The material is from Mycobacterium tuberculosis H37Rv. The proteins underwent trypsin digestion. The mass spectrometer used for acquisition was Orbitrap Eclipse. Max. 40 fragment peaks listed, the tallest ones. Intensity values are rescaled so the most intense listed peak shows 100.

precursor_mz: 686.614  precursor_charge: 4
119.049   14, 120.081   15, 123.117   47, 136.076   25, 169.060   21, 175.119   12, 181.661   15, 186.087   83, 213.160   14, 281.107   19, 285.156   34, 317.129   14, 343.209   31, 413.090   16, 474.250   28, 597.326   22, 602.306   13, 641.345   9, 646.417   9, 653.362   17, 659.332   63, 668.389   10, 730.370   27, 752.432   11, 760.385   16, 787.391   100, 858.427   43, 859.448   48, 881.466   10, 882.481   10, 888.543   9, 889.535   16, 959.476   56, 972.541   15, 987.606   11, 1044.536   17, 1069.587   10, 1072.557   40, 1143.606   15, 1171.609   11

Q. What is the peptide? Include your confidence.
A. {"ANVPASLVEYVIMGQVLTAGAGQMPAR": "99%"}

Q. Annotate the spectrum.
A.
  136.076 Y immonium
  169.060 b2-NH3
  175.119 y1
  186.087 b2
  213.160 int(LV)
  285.156 b3
  317.129 int(MGQ)
  343.209 y3
  474.250 y4
  597.326 int(PASLVE)
  602.306 y5
  641.345 y13-H2O++
  653.362 b7
  659.332 y6
  730.370 y7
  752.432 b8
  787.391 y8
  858.427 y9
  881.466 b9
  959.476 y10
  1044.536 b10
  1072.557 y11
  1143.606 b11

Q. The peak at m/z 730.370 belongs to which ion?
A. m/z 730.370 = y7; the last 7 residues (AGQMPAR), charge 1+.

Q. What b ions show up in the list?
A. b2, b3, b7, b8, b9, b10 and b11.

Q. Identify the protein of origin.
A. Probable acetyl-CoA acetyltransferase (fadA4, P9WG69), residues 41 to 67.